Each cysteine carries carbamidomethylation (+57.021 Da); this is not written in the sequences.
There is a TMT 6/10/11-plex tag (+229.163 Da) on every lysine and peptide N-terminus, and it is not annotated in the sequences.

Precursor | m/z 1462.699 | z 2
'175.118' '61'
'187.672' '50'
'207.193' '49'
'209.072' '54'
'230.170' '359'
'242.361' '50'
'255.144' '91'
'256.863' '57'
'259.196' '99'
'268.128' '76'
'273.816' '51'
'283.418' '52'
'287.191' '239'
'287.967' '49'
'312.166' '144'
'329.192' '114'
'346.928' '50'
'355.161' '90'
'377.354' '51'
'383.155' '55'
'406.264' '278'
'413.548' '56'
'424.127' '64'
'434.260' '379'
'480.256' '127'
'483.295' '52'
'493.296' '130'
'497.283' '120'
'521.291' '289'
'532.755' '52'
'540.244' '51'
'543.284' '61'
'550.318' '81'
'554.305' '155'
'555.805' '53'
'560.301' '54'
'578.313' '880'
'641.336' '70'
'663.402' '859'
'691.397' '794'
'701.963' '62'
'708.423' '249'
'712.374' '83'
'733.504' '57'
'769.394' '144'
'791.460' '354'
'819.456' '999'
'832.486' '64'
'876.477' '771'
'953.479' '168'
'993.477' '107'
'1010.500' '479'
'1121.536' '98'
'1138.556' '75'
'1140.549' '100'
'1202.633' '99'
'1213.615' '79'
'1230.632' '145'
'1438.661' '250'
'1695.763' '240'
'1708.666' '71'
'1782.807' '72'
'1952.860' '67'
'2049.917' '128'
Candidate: GFSGLQGPP(+15.99)GSP(+15.99)GSP(+15.99)GEQGPSGASGPAGPR
Probability: 0.70
Alternative assignments: something else - 0.30
Neutral mass: 2923.383 Da
Peak identities: 175.118 = y1, 230.170 = intact tag, 255.144 = y2-NH3, 259.196 = a1, 268.128 = GPP(+15.99) internal, 287.191 = b1, 312.166 = y3-NH3, 329.192 = y3, 355.161 = PP(+15.99)GS internal, 406.264 = a2, 434.260 = b2, 480.256 = y5-NH3, 493.296 = a3, 497.283 = y5, 521.291 = b3, 550.318 = a4, 554.305 = y6, 560.301 = b4-H2O, 578.313 = b4, 641.336 = y7, 663.402 = a5, 691.397 = b5, 712.374 = y8, 769.394 = y9, 791.460 = a6, 819.456 = b6, 876.477 = b7, 953.479 = y11, 993.477 = y12-NH3, 1010.500 = y12, 1121.536 = y13-NH3, 1138.556 = y13, 1202.633 = a11, 1213.615 = b11-NH3, 1230.632 = b11

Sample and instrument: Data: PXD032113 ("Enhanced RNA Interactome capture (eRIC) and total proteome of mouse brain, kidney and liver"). The sample was sourced from Mus musculus. Ex vivo enhanced RNA interactome capture (eRIC) was used to define the RNA-bound proteomes of mouse brain, kidney and liver, comparing UV-crosslinked organ cryosections with non-crosslinked controls and with the total proteome input. Experimental condition: strain: C57BL/6J; genotype: wild type. Protease: trypsin. The experiment used Orbitrap Fusion Lumos as its mass spectrometer.